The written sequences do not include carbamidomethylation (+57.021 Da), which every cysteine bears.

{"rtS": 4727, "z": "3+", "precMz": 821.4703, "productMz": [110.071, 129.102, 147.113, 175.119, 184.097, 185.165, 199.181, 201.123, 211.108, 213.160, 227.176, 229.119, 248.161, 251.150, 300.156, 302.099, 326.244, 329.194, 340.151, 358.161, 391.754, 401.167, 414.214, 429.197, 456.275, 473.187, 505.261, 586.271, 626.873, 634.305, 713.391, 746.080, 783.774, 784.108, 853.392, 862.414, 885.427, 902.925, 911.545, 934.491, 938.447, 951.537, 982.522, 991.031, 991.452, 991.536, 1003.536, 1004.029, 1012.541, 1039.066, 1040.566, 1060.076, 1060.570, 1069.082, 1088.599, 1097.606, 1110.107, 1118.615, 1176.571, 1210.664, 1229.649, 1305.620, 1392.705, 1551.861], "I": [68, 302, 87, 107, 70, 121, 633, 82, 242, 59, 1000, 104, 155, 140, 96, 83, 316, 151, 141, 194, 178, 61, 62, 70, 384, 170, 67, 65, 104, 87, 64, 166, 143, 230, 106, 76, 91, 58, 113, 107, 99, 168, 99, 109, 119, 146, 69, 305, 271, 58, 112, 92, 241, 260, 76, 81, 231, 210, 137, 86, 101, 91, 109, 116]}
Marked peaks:
ion	m/z
y1 +R	175.12
y3 +PG	329.19
y7 2+	391.75
y8 +E	911.55
y8 2+	456.28
y11 2+ +LID	626.87
y18 2+	1012.54
y19 2+ +I	1069.08
y20 2+ +V	1118.62
y20 3+	746.08
y21 3+ +L	783.77
b2 +IL	227.18
b3 +V	326.24
b11	1210.66
b14 +LID	1551.86
y18-H2O 2+	1003.54
y18-NH3 2+	1004.03
y19-H2O 2+	1060.08
y19-NH3 2+	1060.57
y20-NH3 2+	1110.11
a2	199.18
int. LV-CO	185.17
int. DL-CO	201.12
int. LV	213.16
int. DL	229.12
int. IDE-H2O	340.15
int. IDE	358.16
int. IDEA	429.20
y21 3+ 13C	784.11
Putative IDs:
1. ILVIGMTNRPDLIDEALLRPGR (90%)
PTMs: none | Formula: C108H188N32O31S | Theoretical neutral mass: 2461.3839 Da | Mass error: +2.1 ppm | Backbone bonds with an ion: 9 of 21 | Source protein: Vesicle-fusing ATPase (NSF, P46459) | Protein positions: 367-388 | Species: Homo sapiens | Precursor neutral mass: 2461.389 Da | Order not fixed by the main ion series: G5-D11, L12-D14, A16-R19, P20-G21

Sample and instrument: Sampled organism(s): Homo sapiens. Sample conditions: clinical group: histologically normal; time: adult; material: frontal cortex; extract: basic reversed-phase peptide fractionation; method: basic reversed-phase fractionation, LTQ Orbitrap Elite; fraction: 08. Tandem mass spectra were obtained by HCD.